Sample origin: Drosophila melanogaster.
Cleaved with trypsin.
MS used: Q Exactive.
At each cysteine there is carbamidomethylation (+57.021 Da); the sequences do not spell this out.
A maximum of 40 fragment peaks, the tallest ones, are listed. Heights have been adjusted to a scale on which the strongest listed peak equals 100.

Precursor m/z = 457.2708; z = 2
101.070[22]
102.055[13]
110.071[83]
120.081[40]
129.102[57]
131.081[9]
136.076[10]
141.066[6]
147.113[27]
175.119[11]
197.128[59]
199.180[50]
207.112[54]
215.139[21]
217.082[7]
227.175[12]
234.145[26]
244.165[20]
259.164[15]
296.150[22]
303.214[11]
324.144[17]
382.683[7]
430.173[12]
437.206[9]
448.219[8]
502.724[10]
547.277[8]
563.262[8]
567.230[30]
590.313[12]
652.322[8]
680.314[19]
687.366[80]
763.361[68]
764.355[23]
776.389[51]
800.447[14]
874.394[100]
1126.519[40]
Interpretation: ILSEVQPK
Certainty: highly likely, 95%
Modifications: none; Molecular formula: C41H72N10O13; Calculated monoisotopic mass: 912.5280 Da; Intensity explained: 27%; Cleavages seen: 4 of 7; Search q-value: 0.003; Stretches of unproven order: S3-Q6
Identified fragments:
101.070[22] = Imm-Q
102.055[13] = Imm-E
110.071[83] = unknown
120.081[40] = unknown
129.102[57] = y1-H2O
131.081[9] = unknown
136.076[10] = unknown
141.066[6] = unknown
147.113[27] = y1
175.119[11] = unknown
197.128[59] = unknown
199.180[50] = a2
207.112[54] = unknown
215.139[21] = unknown
217.082[7] = unknown
227.175[12] = b2
234.145[26] = unknown
244.165[20] = y2
259.164[15] = unknown
296.150[22] = unknown
303.214[11] = unknown
324.144[17] = unknown
382.683[7] = unknown
430.173[12] = unknown
437.206[9] = unknown
448.219[8] = unknown
502.724[10] = unknown
547.277[8] = unknown
563.262[8] = unknown
567.230[30] = unknown
590.313[12] = unknown
652.322[8] = unknown
680.314[19] = unknown
687.366[80] = y6
763.361[68] = unknown
764.355[23] = unknown
776.389[51] = unknown
800.447[14] = y7
874.394[100] = unknown
1126.519[40] = unknown